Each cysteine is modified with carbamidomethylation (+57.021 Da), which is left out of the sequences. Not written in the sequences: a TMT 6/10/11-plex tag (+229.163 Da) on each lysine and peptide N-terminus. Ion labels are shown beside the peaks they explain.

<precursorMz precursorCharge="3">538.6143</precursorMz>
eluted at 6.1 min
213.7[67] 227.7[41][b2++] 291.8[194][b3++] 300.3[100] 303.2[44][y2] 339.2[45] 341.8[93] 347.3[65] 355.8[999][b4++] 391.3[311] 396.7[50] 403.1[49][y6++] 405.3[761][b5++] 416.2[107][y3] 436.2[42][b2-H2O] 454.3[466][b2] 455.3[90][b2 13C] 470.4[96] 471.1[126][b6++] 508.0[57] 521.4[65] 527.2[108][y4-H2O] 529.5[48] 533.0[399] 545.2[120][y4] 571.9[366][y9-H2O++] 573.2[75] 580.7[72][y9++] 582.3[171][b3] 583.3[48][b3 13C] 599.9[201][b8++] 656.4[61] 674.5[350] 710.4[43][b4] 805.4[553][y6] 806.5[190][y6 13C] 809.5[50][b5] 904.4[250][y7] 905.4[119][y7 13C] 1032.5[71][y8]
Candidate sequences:
  SHQQVMEELQR (prob. 0.99)
PTMs: only the fixed ones | Chemical formula: C64[13C]4H113N20[15N]O22S | Precursor error: +1.0 ppm | Backbone bonds with an ion: 8 of 10 | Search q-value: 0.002 | Protein: TRIO and F-actin-binding protein (TRIOBP, Q9H2D6) | Residues: 2121-2131 | Protein's organism: Homo sapiens | Observed mass: 1612.821 Da

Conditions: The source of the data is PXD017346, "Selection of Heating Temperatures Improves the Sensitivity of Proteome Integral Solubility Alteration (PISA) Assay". Sampled organism(s): Homo sapiens. Sample conditions: material: cell line lysate. Proteins were subjected to digestion with trypsin. How were the spectra acquired? On Orbitrap Fusion, using CID. Expect fragment mass errors of up to 0.5 m/z.